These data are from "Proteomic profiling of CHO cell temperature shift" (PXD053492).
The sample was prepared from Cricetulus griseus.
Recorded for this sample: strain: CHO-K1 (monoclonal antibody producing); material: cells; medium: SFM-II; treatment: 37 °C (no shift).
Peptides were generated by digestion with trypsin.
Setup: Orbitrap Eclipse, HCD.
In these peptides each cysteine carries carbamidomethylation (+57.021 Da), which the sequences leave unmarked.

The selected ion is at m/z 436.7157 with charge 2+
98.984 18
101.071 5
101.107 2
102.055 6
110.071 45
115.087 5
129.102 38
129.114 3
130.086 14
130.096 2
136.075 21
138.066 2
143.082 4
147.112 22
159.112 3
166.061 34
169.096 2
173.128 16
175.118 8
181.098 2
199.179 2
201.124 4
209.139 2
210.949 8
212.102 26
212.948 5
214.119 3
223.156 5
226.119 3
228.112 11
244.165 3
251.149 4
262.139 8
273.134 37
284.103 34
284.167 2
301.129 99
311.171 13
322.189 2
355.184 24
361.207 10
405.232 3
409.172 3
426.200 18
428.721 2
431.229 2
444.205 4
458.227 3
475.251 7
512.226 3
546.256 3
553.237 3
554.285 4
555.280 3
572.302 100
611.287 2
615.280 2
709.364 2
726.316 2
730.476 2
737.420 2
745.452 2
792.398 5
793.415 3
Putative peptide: YHPNVDK
Assignment confidence: very strong
PTMs: none | Elemental formula: C39H57N11O12 | Mass error: -2.3 ppm | Share of listed intensity explained: 68% | Neutral mass: 871.417 Da | Cleavage: one end was not made by the enzyme | Order taken from the database: none
Annotated peaks:
- K immonium, 101.107
- H immonium, 110.071
- y1-H2O+, 129.102
- y1-NH3+, 130.086
- Y immonium, 136.075
- y1+, 147.112
- internal PN, 212.102
- internal NV, 214.119
- y2+, 262.139
- a2+, 273.134
- b2+, 301.129
- internal PNV, 311.171
- y6++, 355.184
- y3+, 361.207
- internal PNVD, 426.200
- y4-NH3+, 458.227
- y4+, 475.251
- b4+, 512.226
- y5-NH3+, 555.280
- y5+, 572.302
- b5+, 611.287
- y6+, 709.364
- b6+, 726.316